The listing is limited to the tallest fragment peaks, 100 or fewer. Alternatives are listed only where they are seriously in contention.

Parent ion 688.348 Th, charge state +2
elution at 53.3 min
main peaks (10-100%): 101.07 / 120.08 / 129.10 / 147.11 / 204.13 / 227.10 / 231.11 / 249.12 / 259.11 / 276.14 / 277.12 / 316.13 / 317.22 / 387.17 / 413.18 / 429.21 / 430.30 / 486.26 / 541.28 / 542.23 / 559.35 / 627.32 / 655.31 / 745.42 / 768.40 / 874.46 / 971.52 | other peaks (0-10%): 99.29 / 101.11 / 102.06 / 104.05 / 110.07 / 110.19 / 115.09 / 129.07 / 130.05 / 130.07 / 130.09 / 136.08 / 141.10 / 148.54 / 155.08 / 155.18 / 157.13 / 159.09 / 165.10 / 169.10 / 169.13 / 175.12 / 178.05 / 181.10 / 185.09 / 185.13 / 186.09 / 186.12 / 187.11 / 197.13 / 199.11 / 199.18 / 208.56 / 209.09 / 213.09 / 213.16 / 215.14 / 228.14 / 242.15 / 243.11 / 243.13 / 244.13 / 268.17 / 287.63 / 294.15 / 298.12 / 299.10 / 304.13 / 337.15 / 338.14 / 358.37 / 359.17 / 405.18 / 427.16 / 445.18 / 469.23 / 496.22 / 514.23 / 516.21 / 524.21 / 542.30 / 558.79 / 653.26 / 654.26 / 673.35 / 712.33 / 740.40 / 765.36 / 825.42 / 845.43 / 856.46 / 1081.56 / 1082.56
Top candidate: EFQPEWELLGK (prob. 99%)
PTMs: none
Elemental formula: C65H94N14O19
Cleavages seen: 8 of 10
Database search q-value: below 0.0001
From protein: Magnesium transporter protein 1 (FUG_LOCUS179155, A0A2H3H521)
Position in protein: 77-87
Species: Gibberella zeae
Neutral mass: 1374.681 Da
Annotated peaks: Imm-Q (101.07) | Imm-K (101.11) | a(1) (102.06) | Imm-F (120.08) | y(1)-H2O (129.10) | y(1)-NH3 (130.09) | y(1) (147.11) | Imm-W (159.09) | y(2)-H2O (186.12) | y(2)-NH3 (187.11) | int PE-CO (199.11) | y(2) (204.13) | int PE-H2O (209.09) | int EL-CO (215.14) | int PE (227.10) | int EL (243.13) | a(2) (249.12) | b(2)-H2O (259.11) | int FQ (276.14) | b(2) (277.12) | int EW-H2O (298.12) | int EW (316.13) | y(3) (317.22) | b(3)-H2O (387.17) | b(3) (405.18) | int PEW (413.18) | int EWE-H2O (427.16) | int WEL (429.21) | y(4) (430.30) | int EWE (445.18) | y(8)²⁺ (486.26) | y(9)-H2O²⁺ (541.28) | int PEWE (542.23) | int WELL (542.30) | y(5) (559.35) | int PEWEL (655.31) | y(6) (745.42) | int PEWELL (768.40) | y(7)-H2O (856.46) | y(8) (971.52) | y(9)-NH3 (1082.56)

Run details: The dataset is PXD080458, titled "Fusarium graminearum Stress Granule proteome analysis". The sample was sourced from Fusarium graminearum. Protein cleavage by trypsin. The instrument used was Q Exactive.